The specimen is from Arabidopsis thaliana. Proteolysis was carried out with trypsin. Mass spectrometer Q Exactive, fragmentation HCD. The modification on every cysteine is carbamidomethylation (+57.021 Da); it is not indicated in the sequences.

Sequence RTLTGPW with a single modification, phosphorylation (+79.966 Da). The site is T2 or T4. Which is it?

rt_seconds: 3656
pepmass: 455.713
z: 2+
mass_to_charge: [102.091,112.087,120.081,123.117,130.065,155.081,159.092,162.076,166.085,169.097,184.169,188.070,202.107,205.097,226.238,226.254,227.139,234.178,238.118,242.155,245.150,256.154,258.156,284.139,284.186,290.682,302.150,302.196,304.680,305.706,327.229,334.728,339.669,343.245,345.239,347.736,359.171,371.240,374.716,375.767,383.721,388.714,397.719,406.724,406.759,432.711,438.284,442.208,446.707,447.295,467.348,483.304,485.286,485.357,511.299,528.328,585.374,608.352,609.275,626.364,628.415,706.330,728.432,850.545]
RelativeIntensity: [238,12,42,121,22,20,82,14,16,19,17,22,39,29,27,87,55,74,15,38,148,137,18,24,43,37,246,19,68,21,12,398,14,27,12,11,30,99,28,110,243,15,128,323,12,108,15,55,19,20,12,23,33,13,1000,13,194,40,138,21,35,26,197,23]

The answer is T4, corresponding to RTLT[Phospho]GPW. A modification at T4 accounts for b2 at 258.156 and b3 at 371.240, whereas one at T2 does not.

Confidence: firm
Ion assignments:
* 205.097 = y1 +W
* 302.150 = y2 +P
* 359.171 = y3 +G
* 258.156 = b2 +RT
* 371.240 = b3 +L
* 609.275 = b5 +T[Phospho]G
* 706.330 = b6 +P
* 284.139 = y2-H2O
* 442.208 = y4-H3PO4
* 511.299 = b5-H3PO4
* 256.154 = b5-H3PO4²⁺
* 608.352 = b6-H3PO4
* 304.680 = b6-H3PO4²⁺
* 343.245 = a3
* 406.724 = parent-H3PO4²⁺
* 446.707 = parent-H2O²⁺
* 155.081 = internal GP
* 112.087 = imm R-NH3
* 159.092 = imm W